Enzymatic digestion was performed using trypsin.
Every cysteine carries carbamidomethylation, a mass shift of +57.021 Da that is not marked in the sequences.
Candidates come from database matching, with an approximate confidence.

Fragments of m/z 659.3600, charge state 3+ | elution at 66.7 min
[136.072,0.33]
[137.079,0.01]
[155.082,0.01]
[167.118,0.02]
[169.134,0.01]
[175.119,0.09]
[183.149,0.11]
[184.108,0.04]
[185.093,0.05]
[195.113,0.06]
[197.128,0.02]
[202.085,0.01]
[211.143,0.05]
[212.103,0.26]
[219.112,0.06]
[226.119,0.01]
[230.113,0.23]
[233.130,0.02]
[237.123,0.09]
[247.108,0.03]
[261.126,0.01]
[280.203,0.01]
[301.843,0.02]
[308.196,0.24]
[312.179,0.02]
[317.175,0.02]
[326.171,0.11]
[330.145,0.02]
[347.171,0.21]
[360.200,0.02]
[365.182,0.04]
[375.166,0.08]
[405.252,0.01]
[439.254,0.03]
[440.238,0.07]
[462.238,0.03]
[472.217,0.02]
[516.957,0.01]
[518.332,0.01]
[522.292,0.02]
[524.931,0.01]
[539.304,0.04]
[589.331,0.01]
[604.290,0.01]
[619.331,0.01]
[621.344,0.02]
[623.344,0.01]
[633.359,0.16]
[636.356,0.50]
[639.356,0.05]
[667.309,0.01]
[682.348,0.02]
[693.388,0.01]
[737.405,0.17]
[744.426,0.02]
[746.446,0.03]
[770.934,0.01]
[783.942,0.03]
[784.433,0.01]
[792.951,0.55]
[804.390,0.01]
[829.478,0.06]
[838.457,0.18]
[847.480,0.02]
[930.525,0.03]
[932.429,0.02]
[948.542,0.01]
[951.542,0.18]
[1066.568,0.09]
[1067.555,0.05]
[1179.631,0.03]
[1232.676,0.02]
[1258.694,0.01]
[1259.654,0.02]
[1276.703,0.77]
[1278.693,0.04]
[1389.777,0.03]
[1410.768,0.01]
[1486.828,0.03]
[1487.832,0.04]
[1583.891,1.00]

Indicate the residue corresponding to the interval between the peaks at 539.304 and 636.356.
Subtraction gives 97.052, which matches the residue mass of proline (P) (97.053).

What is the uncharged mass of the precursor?
1975.058 Da, found by subtracting 1.00728 from the m/z and multiplying the difference by 3.

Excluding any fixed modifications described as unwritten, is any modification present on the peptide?
No, nothing to report.

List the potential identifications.
GATYPPIPLDLTTPVQHR, 99%

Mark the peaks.
y1 175.119; y2 312.179; y3 440.238; y4 539.304; y5 636.356; y6 737.405; y7 838.457; y8 951.542; y9 1066.568; y10 1179.631; y11 1276.703; y12 1389.777; y13 1486.828; y14 1583.891; b3 230.113; y5-NH3 619.331; y6-H2O++ 360.200; y11-H2O 1258.694; y11-NH3 1259.654; y14-NH3++ 783.942; b3-H2O 212.103; b4-H2O 375.166; b5-H2O 472.217; b7-H2O 682.348; int. PP-CO 167.118; int. PV-CO 169.134; int. PI-CO 183.149; int. PP 195.113; int. PV 197.128; int. PI 211.143; int. YP-CO 233.130; int. YP 261.126; int. PPI 308.196; int. PLD 326.171; int. PPIP 405.252; int. IPLD 439.254; int. PPIPL 518.332; int. PPIPLD 633.359; y13 iso1 1487.832